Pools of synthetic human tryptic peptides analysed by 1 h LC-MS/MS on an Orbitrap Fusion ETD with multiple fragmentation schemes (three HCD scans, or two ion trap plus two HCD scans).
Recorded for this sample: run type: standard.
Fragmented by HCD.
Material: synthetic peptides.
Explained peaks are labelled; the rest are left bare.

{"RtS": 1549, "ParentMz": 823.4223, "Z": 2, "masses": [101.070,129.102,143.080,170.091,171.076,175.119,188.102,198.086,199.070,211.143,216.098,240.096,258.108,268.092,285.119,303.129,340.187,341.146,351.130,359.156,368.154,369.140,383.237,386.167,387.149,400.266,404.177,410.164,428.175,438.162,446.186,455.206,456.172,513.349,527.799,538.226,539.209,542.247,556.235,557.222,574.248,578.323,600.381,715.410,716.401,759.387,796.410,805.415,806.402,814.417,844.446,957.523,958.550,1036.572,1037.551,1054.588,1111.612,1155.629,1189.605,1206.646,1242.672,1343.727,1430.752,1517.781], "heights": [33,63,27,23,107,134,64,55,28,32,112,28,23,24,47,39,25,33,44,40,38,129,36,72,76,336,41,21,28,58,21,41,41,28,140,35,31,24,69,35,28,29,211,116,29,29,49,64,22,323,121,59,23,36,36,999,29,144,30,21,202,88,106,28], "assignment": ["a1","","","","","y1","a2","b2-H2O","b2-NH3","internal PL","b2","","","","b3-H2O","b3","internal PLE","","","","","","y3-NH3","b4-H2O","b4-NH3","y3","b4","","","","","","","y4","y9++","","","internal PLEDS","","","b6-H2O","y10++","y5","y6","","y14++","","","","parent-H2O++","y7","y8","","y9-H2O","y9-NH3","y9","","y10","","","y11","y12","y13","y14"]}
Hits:
* QSSTSTPLEDSIPKR (99%)
Modified residues: none
Calculated monoisotopic mass: 1644.8319 Da
Precursor mass error: -1.1 ppm